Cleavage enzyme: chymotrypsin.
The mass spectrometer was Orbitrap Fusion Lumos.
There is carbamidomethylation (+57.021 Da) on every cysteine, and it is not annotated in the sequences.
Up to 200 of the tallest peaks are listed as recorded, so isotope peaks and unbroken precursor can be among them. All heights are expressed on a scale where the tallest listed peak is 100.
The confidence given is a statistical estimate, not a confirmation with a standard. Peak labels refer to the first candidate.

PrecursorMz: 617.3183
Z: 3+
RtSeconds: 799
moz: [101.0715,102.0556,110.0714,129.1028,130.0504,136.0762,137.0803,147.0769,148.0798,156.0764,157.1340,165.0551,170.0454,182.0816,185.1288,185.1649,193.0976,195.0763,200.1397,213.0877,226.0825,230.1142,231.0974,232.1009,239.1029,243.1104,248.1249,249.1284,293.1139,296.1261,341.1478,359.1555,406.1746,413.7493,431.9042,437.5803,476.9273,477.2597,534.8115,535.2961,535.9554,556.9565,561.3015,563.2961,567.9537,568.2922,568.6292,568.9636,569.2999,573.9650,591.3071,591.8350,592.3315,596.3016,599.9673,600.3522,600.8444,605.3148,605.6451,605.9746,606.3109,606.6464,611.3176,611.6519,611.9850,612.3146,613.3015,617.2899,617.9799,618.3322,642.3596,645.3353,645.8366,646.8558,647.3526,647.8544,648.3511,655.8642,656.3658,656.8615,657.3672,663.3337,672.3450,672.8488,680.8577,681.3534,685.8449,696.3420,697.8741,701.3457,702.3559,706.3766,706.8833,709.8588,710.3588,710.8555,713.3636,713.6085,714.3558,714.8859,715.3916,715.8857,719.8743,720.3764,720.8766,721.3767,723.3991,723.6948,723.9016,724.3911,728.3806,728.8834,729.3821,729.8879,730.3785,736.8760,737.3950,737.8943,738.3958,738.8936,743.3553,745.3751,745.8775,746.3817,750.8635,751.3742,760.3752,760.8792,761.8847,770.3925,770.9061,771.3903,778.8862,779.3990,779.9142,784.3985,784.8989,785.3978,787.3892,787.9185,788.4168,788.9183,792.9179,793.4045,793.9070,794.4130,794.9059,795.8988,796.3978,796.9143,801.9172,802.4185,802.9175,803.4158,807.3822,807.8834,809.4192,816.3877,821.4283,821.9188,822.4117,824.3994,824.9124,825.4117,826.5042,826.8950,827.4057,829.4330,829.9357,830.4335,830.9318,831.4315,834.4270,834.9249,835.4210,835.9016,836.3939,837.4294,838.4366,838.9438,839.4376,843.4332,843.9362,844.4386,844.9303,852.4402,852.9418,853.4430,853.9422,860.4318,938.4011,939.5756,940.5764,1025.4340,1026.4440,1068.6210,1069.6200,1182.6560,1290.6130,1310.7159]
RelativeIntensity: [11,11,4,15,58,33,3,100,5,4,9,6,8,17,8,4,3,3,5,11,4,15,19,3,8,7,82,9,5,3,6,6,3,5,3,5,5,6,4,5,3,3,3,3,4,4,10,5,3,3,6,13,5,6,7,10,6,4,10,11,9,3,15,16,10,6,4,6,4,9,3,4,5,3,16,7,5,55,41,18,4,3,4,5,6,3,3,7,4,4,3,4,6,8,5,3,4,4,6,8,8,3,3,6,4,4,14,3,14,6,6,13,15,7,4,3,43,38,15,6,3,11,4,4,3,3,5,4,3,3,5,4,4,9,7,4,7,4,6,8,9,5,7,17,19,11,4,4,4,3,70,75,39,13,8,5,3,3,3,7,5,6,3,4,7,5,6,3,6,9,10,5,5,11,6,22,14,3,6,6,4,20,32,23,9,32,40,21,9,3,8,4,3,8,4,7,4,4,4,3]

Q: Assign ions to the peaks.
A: y(1) +Q (147.0769) | y(2) +T (248.1249) | b(2) +IA (185.1288) | b(7)(2+) (413.7493) | b(8) +I (939.5756) | b(9) +E (1068.6210) | b(9)(2+) (534.8115) | b(10) +N (1182.6560) | b(10)(2+) (591.8350) | b(11) +Q (1310.7159) | b(11)(2+) (655.8642) | b(12)(2+) +Y (737.3950) | b(13)(2+) +E (801.9172) | b(14)(2+) +T (852.4402) | y(1)-NH3 (130.0504) | y(2)-H2O (230.1142) | y(2)-NH3 (231.0974) | y(3)-H2O (359.1555) | b(11)-H2O(2+) (646.8558) | b(11)-NH3(2+) (647.3526) | b(12)-NH3(2+) (728.8834) | b(13)-H2O(2+) (792.9179) | b(13)-NH3(2+) (793.4045) | b(14)-H2O(2+) (843.4332) | a(2) (157.1340) | precursor-H2O(3+) (611.3176) | int(AK) (200.1397) | int(NQ) (243.1104) | int(YE) (293.1139) | int(NQY) (406.1746) | imm(Q) (101.0715) | imm(E) (102.0556) | imm(Y) (136.0762) | imm(Y) M+1 (137.0803) | y(1) M+1 (148.0798) | y(2)-NH3 M+1 (232.1009) | y(2) M+1 (249.1284) | b(10)(2+) M+1 (592.3315) | precursor-H2O(3+) M+1 (611.6519) | precursor-H2O(3+) M+2 (611.9850) | precursor-H2O(3+) M+3 (612.3146) | b(11)-NH3(2+) M+1 (647.8544) | b(11)-NH3(2+) M+2 (648.3511) | b(11)(2+) M+1 (656.3658) | b(11)(2+) M+2 (656.8615) | b(11)(2+) M+3 (657.3672) | b(12)-NH3(2+) M+1 (729.3821) | b(12)-NH3(2+) M+2 (729.8879) | b(12)(2+) M+1 (737.8943) | b(12)(2+) M+2 (738.3958) | b(12)(2+) M+3 (738.8936) | b(13)-NH3(2+) M+1 (793.9070) | b(13)-NH3(2+) M+2 (794.4130) | b(13)(2+) M+1 (802.4185) | b(13)(2+) M+2 (802.9175) | b(13)(2+) M+3 (803.4158) | b(14)-H2O(2+) M+1 (843.9362) | b(14)-H2O(2+) M+2 (844.4386) | b(14)(2+) M+1 (852.9418) | b(14)(2+) M+2 (853.4430) | b(14)(2+) M+3 (853.9422) | b(8) M+1 (940.5764) | b(9) M+1 (1069.6200)

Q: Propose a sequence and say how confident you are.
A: IAKNRKDIENQYETQ
Certainty: 99%
Lower-ranked matches: none found

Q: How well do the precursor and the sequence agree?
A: Compared with the calculated m/z (617.3183), the error amounts to 0.0 ppm.

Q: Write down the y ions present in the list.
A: y1 and y2.